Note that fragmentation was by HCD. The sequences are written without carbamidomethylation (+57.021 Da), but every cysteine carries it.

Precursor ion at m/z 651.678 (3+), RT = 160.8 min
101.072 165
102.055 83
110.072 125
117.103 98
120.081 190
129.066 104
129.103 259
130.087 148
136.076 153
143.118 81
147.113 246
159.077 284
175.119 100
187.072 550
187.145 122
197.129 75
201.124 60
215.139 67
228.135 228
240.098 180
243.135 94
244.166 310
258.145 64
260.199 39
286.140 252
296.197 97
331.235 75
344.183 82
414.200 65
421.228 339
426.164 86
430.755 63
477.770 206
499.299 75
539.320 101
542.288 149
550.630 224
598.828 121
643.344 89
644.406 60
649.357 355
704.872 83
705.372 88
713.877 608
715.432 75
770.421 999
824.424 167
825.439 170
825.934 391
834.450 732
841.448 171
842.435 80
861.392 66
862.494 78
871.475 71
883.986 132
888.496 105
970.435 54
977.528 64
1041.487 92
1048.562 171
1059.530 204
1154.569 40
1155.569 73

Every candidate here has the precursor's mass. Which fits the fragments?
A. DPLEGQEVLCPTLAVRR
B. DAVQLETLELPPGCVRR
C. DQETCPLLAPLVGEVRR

DAVQLETLELPPGCVRR, choice B.

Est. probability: 0.99
Annotated peaks:
175.119: y1
841.448: y7
421.228: y7²⁺
477.770: y8²⁺
542.288: y9²⁺
598.828: y10²⁺
649.357: y11²⁺
713.877: y12²⁺
770.421: y13²⁺
834.450: y14²⁺
883.986: y15²⁺
187.072: b2
286.140: b3
414.200: b4
824.424: y7-NH3
704.872: y12-H2O²⁺
825.439: y14-H2O²⁺
825.934: y14-NH3²⁺
159.077: a2
258.145: a3
187.145: internal-TL-CO
197.129: internal-TL-H2O
215.139: internal-TL
228.135: internal-VQ
243.135: internal-LE
344.183: internal-LET
101.072: imm Q
102.055: imm E
705.372: y12-H2O²⁺ iso1